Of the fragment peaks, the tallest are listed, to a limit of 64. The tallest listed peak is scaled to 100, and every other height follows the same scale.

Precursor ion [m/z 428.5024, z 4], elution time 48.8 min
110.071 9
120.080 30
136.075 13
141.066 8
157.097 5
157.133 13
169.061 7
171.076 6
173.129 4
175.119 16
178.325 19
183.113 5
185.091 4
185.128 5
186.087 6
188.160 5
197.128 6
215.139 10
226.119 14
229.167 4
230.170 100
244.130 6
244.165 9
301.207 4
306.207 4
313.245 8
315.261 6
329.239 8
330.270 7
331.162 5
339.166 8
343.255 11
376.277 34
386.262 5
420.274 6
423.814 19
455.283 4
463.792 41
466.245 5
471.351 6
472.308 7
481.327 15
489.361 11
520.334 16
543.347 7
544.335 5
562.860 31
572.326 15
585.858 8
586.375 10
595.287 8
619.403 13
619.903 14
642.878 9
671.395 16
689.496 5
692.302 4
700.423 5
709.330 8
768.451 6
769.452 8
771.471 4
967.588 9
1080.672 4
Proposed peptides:
1. ALELNMLSLK(+229.16)GHR | high, 99%
Molecular formula: C72[13C]4H132N21[15N]O20S
Cleavages seen: 8 of 12
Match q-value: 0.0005
Organism: Homo sapiens
Precursor neutral mass: 1709.980 Da
Identified fragments: y1 = 175.119, y5++ = 420.274, y6++ = 463.792, y7++ = 520.334, y8++ = 585.858, y9++ = 642.878, b2 = 185.128, b11++ = 700.423, y6-NH3++ = 455.283, a2 = 157.133, Imm-H = 110.071, whole tag = 230.170

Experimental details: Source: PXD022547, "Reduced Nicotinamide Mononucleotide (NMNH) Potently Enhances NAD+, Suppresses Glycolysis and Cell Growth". Sample from Homo sapiens. The sample: material: cultured cells. Enzyme used for proteolysis: trypsin. The instrument was Orbitrap Fusion Lumos, and the fragmentation method was HCD.